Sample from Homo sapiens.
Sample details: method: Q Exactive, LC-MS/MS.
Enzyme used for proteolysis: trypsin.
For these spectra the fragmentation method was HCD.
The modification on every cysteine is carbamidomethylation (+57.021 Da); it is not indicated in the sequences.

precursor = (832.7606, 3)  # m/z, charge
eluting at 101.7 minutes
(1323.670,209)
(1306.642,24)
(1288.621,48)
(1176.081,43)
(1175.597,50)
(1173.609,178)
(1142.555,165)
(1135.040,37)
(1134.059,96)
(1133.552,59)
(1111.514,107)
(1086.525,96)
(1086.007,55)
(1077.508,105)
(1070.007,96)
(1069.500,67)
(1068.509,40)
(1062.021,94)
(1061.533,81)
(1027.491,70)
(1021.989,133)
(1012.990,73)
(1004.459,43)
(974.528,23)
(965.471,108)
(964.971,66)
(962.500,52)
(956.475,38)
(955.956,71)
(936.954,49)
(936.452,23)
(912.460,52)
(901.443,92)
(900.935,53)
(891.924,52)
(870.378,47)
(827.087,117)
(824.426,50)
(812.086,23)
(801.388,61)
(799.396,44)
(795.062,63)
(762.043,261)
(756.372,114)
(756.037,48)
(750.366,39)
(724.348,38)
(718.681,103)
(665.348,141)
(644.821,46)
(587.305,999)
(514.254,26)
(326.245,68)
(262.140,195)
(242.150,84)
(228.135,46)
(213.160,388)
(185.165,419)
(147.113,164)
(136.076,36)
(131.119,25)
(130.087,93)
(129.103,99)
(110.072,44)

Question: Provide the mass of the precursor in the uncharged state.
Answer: The calculation (m/z − 1.00728) × 3 returns 2495.260 Da.

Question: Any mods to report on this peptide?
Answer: Yes, this peptide carries deamidation on N12.

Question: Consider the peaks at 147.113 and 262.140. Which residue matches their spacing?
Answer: Delta = 115.027; match: aspartate (D) (residue mass 115.027).

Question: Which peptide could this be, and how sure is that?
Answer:
- IVLQNGAHEVFN(deam)HREVNYIDK (confidence 99%)

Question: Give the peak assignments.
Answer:
y9++ 587.305
a2 185.165
b2 213.160
y19+++ 762.043
b12 1323.670
y2 262.140
y9 1173.609
y19++ 1142.555
y1 147.113
y17++ 1021.989
precursor-NH3+++ 827.087
y16++ M+1 965.471
y18-NH3++ 1077.508
y1-H2O 129.103
y19-NH3++ 1134.059
y1-NH3 130.087
y14++ M+1 901.443
internal LQ 242.150
b18++ 1061.533
y17-H2O++ 1012.990
y16-H2O++ 955.956
b3 326.245
y16++ 964.971
y20+++ 795.062
y19-H2O++ 1133.552
y18++ 1086.007
y14++ 900.935
y14-H2O++ 891.924
b9 962.500
b20++ 1175.597
y15++ M+1 936.954
y10 1288.621
y10++ 644.821
imm. H 110.072
y18+++ 724.348
imm. Y 136.076
b12-NH3 1306.642
y15++ 936.452